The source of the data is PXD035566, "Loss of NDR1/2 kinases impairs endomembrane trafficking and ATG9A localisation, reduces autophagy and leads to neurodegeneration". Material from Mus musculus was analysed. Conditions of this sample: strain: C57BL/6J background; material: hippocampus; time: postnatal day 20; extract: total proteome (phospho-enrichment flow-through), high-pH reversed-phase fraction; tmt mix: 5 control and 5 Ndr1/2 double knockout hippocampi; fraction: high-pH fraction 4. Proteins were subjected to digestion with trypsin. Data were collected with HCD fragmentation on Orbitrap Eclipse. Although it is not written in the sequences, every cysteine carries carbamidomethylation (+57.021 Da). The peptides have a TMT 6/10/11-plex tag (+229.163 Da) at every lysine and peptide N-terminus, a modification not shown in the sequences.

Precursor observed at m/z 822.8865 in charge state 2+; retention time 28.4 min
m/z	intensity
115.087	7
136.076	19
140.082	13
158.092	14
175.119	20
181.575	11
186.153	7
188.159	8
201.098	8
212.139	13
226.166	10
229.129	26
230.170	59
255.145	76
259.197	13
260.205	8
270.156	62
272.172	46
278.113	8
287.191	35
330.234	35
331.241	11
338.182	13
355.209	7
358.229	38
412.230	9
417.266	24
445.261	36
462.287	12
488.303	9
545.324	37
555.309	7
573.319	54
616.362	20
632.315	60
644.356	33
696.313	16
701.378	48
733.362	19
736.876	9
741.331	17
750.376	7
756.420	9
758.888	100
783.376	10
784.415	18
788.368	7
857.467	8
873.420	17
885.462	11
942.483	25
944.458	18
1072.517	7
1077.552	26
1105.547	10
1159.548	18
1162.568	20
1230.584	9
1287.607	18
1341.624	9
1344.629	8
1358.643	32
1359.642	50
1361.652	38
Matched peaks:
mz,ion
175.119,y1+ +R
272.172,y2+ +P
696.313,y6+
287.191,b1+ +G
358.229,b2+ +A
445.261,b3+ +S
573.319,b4+ +Q
644.356,b5+ +A
701.378,b6+ +G
158.092,y1-NH3+
255.145,y2-NH3+
355.209,y3-CH4SO+
412.230,y4-CH4SO+
632.315,y6-CH4SO+
733.362,y7-CH4SO+
555.309,b4-H2O+
784.415,b7-CH4SO+
885.462,b8-CH4SO+
942.483,b9-CH4SO+
1105.547,b10-CH4SO+
1162.568,b11-CH4SO+
259.197,a1+
330.234,a2+
417.266,a3+
545.324,a4+
616.362,a5+
278.113,int(GYG)
136.076,immonium Y
230.170,tag ion
ID: GASQAGM[+15.9949]TGYGM[+15.9949]PR
Estimated probability: 0.99
Modified residues: oxidation on M7 and oxidation on M12; Formula: C64[13C]4H110N19[15N]O23S2; Precursor mass error: -0.9 ppm; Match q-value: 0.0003; Order not shown by the fragments: M7-T8, G9-M12